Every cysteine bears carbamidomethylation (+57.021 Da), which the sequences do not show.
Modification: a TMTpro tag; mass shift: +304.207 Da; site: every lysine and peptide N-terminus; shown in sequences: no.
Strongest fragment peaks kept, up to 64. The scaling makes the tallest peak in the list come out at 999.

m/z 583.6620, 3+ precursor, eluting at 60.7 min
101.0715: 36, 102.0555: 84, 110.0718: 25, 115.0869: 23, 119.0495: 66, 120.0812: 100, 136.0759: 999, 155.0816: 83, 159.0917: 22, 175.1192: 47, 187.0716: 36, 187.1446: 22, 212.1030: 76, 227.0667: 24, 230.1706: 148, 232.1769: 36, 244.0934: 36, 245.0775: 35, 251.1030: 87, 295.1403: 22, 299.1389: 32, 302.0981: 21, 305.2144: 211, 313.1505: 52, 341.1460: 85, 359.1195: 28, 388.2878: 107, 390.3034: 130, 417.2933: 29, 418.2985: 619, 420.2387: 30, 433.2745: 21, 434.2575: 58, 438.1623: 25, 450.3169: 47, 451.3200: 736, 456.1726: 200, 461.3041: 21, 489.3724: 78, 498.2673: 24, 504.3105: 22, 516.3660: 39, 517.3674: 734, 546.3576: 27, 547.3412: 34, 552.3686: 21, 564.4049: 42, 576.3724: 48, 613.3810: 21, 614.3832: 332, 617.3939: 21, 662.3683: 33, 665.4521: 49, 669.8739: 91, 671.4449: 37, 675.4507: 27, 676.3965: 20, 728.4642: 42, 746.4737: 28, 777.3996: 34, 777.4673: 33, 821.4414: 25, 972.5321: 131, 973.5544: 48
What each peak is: 451.32 is y1 +K, 614.38 is y2 +Y, 418.30 is b1 +L, 517.37 is b2 +V, 671.44 is b4 +PG, 728.46 is b5 +G, 972.53 is b7 +ED, 390.30 is a1, 489.37 is a2, 155.08 is PG internal, 187.07 is GE internal, 212.10 is PGG internal, 227.07 is ED-H2O internal, 244.09 is GGE internal, 245.08 is ED internal, 302.10 is GED internal, 341.15 is PGGE internal, 359.12 is GGED internal, 456.17 is PGGED internal, 102.06 is Imm-E, 136.08 is Imm-Y, 305.21 is whole tag
Rank 1: LVPGGEDYYK
Est. probability: 99%
Molecular formula: C69[13C]14H127N13[15N]4O23
Calculated monoisotopic mass: 1747.9642 Da
Error: -0.0 ppm
Share of listed intensity explained: 73%
Measured neutral mass: 1747.964 Da
Stretches of unproven order: P3-G4, E6-D7

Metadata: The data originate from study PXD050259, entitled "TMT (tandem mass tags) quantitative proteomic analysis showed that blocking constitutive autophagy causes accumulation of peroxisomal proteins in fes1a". Source organism: Arabidopsis thaliana. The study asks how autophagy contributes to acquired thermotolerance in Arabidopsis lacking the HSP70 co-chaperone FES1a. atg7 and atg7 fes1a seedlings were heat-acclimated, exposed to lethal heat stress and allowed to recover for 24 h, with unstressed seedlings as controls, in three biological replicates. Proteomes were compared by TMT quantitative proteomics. Conditions of this sample: material: seedlings; medium: MS solid medium. Enzyme: trypsin. Mass spectrometer Q Exactive HF, fragmentation HCD.